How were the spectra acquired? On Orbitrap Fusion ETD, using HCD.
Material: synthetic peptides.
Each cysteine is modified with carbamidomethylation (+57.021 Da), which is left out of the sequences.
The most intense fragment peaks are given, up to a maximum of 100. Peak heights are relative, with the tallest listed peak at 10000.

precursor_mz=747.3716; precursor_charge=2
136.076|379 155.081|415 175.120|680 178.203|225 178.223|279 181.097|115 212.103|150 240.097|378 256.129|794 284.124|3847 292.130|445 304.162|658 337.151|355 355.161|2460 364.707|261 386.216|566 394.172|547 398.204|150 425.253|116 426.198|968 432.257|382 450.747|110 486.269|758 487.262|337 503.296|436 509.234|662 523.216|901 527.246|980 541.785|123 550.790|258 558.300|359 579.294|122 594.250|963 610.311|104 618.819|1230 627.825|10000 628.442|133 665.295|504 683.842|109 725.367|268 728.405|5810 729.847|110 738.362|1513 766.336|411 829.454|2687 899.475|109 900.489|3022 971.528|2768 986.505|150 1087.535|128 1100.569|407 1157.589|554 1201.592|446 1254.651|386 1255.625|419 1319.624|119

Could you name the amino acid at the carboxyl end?
Arginine (R).

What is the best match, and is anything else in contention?
  [Gln->pyro-Glu]-QQPGEAATPQAKER (almost certain, 99%)

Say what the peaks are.
175.120 → y1 +R
304.162 → y2 +E
432.257 → y3 +K
503.296 → y4 +A
728.405 → y6 +PQ
829.454 → y7 +T
900.489 → y8 +A
450.747 → y8++
971.528 → y9 +A
486.269 → y9++
1100.569 → y10 +E
550.790 → y10++
1157.589 → y11 +G
579.294 → y11++
1254.651 → y12 +P
627.825 → y12++
240.097 → b2 +[Gln->pyro-Glu]-QQ
337.151 → b3 +P
394.172 → b4 +G
523.216 → b5 +E
594.250 → b6 +A
665.295 → b7 +A
766.336 → b8 +T
1319.624 → b13
541.785 → y10-H2O++
618.819 → y12-H2O++
212.103 → a2
738.362 → precursor-H2O++
155.081 → internal-PG
284.124 → internal-PGE
355.161 → internal-PGEA
398.204 → internal-ATPQ
425.253 → internal-PQAK
426.198 → internal-PGEAA
527.246 → internal-PGEAAT

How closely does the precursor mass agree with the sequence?
theoretical_mz=747.3708; error=+1.1 ppm.

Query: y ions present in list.
y1, y2, y3, y4, y6, y7, y8, y9, y10, y11 and y12.